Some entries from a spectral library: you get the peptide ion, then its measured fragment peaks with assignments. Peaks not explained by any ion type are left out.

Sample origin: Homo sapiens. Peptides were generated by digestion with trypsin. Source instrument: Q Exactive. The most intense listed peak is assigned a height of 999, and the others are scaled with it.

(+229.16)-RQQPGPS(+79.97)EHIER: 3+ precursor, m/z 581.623
110.071 982 imm(H)
112.087 375 imm(R-NH3)
158.092 239 y1-NH3
175.118 999 y1
193.639 215 b1^2
230.169 536 whole tag
321.698 242 b3^2
386.270 211 b1
398.734 214 b5^2
417.245 209 y3
497.303 442 b2-NH3
514.329 376 b2
546.294 575 b8-H3PO4^2
548.963 417 precursor-H3PO4^3
549.295 592 precursor-H3PO4^3 iso1
554.304 326 y4
614.824 194 b9-H3PO4^2
625.360 413 b3-NH3
779.434 183 b5-NH3
849.417 258 y7-H3PO4
1003.492 216 y9-H3PO4
Probability correct: 99%

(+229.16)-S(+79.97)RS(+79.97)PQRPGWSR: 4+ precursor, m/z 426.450
112.087 443 imm(R-NH3)
158.092 184 y1-NH3
159.091 568 imm(W)
175.119 472 y1
228.150 573 b2-H3PO4^2
230.170 352 whole tag
245.124 146 y2-NH3
262.150 377 y2
301.656 177 y5^2
311.649 148 b3-H3PO4^2
443.735 232 y7^2
448.230 241 y3
492.262 781 y8^2
505.251 435 y4
602.304 999 y5
Probability correct: 99%